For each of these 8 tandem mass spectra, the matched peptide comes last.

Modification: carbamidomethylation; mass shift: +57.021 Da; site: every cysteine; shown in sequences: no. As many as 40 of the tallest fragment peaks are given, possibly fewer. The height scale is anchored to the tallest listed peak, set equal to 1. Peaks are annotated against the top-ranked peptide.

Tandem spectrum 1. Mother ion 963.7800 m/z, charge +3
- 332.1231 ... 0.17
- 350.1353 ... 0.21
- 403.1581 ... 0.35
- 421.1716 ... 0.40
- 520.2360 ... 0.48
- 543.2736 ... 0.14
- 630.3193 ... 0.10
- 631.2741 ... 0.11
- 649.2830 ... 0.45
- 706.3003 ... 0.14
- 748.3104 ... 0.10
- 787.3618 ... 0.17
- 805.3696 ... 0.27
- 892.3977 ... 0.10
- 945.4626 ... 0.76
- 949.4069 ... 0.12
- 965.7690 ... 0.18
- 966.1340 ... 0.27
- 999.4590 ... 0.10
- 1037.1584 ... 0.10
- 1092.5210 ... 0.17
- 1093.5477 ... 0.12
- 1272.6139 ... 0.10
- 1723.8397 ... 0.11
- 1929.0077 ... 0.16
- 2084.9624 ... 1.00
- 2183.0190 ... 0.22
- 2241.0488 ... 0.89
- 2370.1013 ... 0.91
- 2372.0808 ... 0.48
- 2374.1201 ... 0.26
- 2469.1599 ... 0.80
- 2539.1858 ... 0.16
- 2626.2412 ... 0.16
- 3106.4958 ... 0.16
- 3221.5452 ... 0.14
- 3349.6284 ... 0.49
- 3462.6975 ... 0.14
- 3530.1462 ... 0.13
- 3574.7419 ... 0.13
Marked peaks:
y7	945.4626
y8	1092.5210
y16++	999.4590
y17	2084.9624
y19	2241.0488
y20	2370.1013
y21	2469.1599
b3	350.1353
b4	421.1716
b5	520.2360
b6	649.2830
b7	706.3003
b8	805.3696
b9	892.3977
b3-H2O	332.1231
b4-H2O	403.1581
b6-H2O	631.2741
b8-H2O	787.3618
Candidate: DFSAVEGVSM[+15.9949]EPGTFNLFPCYQIHK (fairly high)
Intensity explained: 65%
Cleavages seen: 9 of 24
Protein match: Collagen alpha-1(XIV) chain (Col14a1, Q80X19)
Protein positions: 1243-1267
Neutral mass: 2888.318 Da

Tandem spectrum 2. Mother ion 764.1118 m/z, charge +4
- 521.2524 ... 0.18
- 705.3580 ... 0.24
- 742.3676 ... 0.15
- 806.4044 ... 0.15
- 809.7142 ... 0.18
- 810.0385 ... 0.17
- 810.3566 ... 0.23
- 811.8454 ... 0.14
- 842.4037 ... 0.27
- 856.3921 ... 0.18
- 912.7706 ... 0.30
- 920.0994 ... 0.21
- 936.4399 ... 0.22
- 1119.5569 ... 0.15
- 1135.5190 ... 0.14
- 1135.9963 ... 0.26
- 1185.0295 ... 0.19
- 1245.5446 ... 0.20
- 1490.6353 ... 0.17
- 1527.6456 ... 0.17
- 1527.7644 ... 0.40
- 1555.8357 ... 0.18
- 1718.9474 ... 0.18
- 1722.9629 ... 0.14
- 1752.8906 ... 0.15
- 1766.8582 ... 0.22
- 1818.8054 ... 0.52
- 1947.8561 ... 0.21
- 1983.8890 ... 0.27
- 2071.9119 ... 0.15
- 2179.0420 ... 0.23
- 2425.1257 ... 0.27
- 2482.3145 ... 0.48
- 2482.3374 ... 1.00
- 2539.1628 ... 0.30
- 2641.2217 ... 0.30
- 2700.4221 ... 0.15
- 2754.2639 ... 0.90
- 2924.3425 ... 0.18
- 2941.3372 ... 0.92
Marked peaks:
y4	521.2524
y6	806.4044
y12	1490.6353
y15	1818.8054
y18++	1135.5190
y19++	1185.0295
y21	2539.1628
y23	2754.2639
Candidate: LWNTLGVCKYTVQDESHSEWVSCVR (fairly high)
Intensity explained: 23%
Cleavages seen: 8 of 24
Protein match: Small ribosomal subunit protein RACK1 (Rack1, P68040)
Protein positions: 131-155
Neutral mass: 3052.418 Da

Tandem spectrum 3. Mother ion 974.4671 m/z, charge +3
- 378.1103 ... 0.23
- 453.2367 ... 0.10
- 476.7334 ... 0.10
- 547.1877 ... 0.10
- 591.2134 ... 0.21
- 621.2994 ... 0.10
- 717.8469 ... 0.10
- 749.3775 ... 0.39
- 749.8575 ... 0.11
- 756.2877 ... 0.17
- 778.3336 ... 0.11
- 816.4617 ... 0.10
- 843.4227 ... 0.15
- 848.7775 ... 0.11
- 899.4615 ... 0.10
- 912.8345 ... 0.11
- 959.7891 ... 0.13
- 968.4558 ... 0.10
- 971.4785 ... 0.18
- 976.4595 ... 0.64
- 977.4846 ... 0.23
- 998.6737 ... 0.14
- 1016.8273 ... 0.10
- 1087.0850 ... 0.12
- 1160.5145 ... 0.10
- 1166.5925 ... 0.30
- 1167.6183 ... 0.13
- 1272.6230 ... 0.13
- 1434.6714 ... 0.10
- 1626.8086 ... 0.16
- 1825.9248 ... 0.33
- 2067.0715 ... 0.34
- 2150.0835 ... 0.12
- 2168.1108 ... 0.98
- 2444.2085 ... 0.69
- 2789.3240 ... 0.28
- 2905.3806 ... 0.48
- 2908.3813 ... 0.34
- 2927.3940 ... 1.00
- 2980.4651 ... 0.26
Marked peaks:
y10	1272.6230
y12++	749.3775
y15	1825.9248
y16++	977.4846
y17	2067.0715
y18	2168.1108
b3	378.1103
y18-H2O	2150.0835
parent-H2O+++	968.4558
Candidate: MDMVNYTIQSLQPQLQEHSVQFER (fairly high)
Intensity explained: 29%
Cleavages seen: 7 of 23
Protein match: T-complex protein 11 (Tcp11, Q01755)
Protein positions: 268-291
Neutral mass: 2920.379 Da

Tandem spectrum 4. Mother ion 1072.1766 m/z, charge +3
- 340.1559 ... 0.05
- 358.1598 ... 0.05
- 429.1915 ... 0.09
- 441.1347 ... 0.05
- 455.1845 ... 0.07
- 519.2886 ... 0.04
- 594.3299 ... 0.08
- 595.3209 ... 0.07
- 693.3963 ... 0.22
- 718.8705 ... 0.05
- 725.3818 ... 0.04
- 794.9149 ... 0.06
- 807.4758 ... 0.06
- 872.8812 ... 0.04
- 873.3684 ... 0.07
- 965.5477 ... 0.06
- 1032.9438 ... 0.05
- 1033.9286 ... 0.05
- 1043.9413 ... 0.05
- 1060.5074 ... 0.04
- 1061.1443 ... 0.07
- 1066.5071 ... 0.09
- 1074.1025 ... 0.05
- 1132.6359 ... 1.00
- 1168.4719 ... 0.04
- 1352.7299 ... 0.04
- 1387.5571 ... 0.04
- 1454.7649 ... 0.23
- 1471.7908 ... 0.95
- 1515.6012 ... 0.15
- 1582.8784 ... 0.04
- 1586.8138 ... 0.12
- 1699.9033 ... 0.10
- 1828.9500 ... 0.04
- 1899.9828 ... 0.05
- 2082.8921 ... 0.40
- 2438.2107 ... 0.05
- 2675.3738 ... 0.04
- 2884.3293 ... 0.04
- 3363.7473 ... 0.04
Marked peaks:
y5	594.3299
y6	693.3963
y11	1132.6359
y14	1471.7908
y15	1586.8138
y16	1699.9033
y17	1828.9500
y18	1899.9828
b11	1168.4719
b14	1515.6012
b19	2082.8921
y14-NH3	1454.7649
b19-H2O++	1032.9438
parent-NH3+++	1066.5071
int(ELD)	358.1598
Candidate: [-17.0265]-QGSTTDNACHLFAELDPNQPASAIVNFVSK (fairly high)
Intensity explained: 73%
Cleavages seen: 9 of 29
Protein match: Tensin-1 (Tns1, E9Q0S6)
Protein positions: 1850-1879
Neutral mass: 3213.508 Da

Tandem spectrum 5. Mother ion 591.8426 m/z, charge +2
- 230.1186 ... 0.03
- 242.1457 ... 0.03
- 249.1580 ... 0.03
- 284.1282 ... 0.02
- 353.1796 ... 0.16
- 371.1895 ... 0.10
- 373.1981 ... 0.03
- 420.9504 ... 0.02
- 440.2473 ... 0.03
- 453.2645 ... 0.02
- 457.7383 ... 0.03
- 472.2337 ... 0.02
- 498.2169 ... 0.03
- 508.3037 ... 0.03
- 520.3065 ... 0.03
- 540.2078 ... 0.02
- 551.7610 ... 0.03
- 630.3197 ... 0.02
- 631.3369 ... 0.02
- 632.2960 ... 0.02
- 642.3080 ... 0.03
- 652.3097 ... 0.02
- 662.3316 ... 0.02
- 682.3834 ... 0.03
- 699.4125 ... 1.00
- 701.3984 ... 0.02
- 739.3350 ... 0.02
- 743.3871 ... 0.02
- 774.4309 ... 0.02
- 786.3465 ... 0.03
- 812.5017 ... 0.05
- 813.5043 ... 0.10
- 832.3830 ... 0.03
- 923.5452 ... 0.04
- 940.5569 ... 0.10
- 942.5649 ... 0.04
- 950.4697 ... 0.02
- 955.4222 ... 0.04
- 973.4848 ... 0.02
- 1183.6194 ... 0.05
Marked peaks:
y6	699.4125
y7	812.5017
y8	940.5569
b3	371.1895
y6-NH3	682.3834
y8-NH3	923.5452
b3-H2O	353.1796
Candidate: EIQIPVTNIR (fairly high)
Intensity explained: 61%
Cleavages seen: 3 of 9
Protein match: Glycerol kinase 5 (Gk5, Q8BX05)
Protein positions: 432-441
Neutral mass: 1181.671 Da

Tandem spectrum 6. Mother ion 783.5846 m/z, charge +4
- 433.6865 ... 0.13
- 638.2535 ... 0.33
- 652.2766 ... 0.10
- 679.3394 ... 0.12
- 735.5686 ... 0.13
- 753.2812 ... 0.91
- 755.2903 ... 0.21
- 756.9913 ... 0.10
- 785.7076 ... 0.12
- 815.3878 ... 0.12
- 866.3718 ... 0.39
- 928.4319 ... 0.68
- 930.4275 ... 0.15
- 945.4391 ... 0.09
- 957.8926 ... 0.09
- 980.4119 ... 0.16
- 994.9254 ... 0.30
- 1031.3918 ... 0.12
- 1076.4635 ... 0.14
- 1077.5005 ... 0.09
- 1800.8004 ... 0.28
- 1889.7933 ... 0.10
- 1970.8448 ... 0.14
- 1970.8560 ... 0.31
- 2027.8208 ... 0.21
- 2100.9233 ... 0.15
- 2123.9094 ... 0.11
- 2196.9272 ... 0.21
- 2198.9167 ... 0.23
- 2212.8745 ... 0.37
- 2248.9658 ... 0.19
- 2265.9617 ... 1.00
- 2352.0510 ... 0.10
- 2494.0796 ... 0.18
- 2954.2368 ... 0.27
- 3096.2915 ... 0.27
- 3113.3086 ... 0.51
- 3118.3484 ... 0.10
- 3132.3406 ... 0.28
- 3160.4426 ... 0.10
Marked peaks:
y5	638.2535
y6	753.2812
y7	866.3718
y7++	433.6865
y8	980.4119
y15	1800.8004
y17	2100.9233
b8	1031.3918
b15	1889.7933
b16++	994.9254
b17++	1076.4635
b18	2265.9617
b20	2494.0796
b16-H2O	1970.8448
b18-NH3	2248.9658
Candidate: EHKESCEMNWSDKVEVYNIDDTCSR (fairly high)
Intensity explained: 47%
Cleavages seen: 8 of 24
Protein match: Tektin-4 (Tekt4, Q149S1)
Protein positions: 206-230
Neutral mass: 3130.309 Da

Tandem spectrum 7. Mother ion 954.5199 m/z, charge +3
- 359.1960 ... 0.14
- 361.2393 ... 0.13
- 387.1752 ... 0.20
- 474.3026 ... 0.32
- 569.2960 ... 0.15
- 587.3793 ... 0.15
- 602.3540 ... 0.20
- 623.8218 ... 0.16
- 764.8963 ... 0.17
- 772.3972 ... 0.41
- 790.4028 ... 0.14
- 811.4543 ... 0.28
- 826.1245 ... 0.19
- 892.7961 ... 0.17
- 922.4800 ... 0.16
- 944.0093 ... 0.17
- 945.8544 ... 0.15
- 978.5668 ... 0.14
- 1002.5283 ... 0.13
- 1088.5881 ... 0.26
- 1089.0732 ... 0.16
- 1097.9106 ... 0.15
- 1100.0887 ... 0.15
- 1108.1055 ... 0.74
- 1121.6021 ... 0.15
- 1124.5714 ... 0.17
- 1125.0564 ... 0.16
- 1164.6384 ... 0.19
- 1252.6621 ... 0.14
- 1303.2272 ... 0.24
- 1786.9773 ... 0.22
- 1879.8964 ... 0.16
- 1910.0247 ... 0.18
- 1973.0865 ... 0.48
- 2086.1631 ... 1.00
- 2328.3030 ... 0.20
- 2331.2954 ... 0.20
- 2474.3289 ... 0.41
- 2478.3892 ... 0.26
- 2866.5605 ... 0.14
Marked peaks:
y5	602.3540
y6++	359.1960
y15	1786.9773
y17	1973.0865
y18	2086.1631
y19++	1108.1055
y20	2328.3030
y20++	1164.6384
b20-H2O++	1121.6021
Candidate: VSAEFLELSVTELKDIIEKDELNVK (fairly high)
Intensity explained: 36%
Cleavages seen: 7 of 24
Protein match: Kelch-like protein 10 (Klhl10, Q9D5V2)
Protein positions: 174-198
Neutral mass: 2860.538 Da

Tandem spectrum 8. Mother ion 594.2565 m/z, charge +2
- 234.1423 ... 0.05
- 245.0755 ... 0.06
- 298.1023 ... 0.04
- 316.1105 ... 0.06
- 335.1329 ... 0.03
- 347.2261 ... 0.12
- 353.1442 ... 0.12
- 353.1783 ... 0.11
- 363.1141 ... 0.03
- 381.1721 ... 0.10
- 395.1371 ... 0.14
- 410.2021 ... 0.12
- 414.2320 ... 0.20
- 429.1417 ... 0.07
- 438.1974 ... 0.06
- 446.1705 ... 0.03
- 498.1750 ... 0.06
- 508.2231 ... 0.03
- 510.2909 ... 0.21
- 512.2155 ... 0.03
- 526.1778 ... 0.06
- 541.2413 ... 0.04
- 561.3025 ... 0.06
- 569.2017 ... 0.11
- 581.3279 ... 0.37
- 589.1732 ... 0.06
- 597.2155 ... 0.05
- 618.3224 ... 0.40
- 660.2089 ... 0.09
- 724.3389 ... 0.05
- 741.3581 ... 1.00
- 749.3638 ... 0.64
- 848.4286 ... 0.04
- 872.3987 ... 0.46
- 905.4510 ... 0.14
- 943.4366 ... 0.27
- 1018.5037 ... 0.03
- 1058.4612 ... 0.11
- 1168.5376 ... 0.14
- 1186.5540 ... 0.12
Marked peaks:
y2	234.1423
y3	347.2261
y4	510.2909
y5	581.3279
y6	741.3581
y7	872.3987
y8	943.4366
y9	1058.4612
b2	245.0755
b3	316.1105
b3-H2O	298.1023
b4-H2O	429.1417
b5-H2O	589.1732
b6-H2O	660.2089
int(AMC)	363.1141
int(CAY)	395.1371
int(CAYI)	508.2231
int(MCAY)	526.1778
Candidate: EDAMCAYISK (high)
Intensity explained: 54%
Cleavages seen: 8 of 9
Protein match: Acyl-CoA-binding domain-containing protein 7 (Acbd7, Q9D258)
Protein positions: 69-78
Neutral mass: 1186.498 Da

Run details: organism=Mus musculus. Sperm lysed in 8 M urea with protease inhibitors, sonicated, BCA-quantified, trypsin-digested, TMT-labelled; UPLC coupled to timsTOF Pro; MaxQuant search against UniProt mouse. The digest was prepared with trypsin. Instrument: timsTOF Pro. Charge deconvolution was applied to those fragments whose charge was readable.